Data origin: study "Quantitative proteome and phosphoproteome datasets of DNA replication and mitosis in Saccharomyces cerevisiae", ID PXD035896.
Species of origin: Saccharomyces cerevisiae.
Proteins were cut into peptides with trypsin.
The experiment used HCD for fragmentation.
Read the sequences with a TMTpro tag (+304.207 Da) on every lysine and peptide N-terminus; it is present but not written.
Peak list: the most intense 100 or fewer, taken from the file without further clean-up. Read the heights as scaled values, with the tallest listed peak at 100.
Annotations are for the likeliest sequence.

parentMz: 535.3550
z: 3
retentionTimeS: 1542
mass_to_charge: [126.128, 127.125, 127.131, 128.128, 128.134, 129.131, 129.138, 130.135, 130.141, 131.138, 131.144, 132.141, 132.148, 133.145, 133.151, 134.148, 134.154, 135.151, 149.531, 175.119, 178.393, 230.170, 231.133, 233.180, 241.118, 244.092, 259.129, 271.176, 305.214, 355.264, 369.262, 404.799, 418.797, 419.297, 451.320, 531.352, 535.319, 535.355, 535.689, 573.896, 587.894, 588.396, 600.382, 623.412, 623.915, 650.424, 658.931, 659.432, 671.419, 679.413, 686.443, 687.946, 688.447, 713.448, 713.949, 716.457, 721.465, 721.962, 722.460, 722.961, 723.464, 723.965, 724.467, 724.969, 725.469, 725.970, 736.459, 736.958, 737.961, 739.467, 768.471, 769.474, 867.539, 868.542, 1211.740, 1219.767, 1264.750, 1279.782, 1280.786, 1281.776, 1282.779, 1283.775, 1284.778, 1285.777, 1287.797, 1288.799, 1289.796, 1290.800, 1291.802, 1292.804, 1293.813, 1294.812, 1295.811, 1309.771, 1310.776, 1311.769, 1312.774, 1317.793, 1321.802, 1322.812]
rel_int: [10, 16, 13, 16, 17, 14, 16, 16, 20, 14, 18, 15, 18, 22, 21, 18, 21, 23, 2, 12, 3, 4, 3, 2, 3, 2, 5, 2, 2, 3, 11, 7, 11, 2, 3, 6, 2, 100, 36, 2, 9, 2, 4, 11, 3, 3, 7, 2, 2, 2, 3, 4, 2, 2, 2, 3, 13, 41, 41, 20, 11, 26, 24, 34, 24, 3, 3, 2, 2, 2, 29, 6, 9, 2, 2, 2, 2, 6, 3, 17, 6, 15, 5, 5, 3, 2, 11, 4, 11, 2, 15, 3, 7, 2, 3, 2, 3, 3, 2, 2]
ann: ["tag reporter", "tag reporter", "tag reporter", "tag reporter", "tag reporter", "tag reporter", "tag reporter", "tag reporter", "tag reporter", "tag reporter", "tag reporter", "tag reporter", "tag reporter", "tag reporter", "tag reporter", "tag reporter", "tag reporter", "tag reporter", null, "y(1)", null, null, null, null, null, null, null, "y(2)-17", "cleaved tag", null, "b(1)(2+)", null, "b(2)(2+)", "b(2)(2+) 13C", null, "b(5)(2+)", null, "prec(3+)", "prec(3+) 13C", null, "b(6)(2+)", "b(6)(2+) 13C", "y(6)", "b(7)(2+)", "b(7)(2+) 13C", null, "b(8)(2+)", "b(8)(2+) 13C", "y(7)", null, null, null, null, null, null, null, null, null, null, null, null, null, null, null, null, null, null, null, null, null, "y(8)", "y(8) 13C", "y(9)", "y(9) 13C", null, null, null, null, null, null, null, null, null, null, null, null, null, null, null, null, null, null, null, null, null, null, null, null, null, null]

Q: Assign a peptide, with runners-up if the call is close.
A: KVPAGLAALR, 99%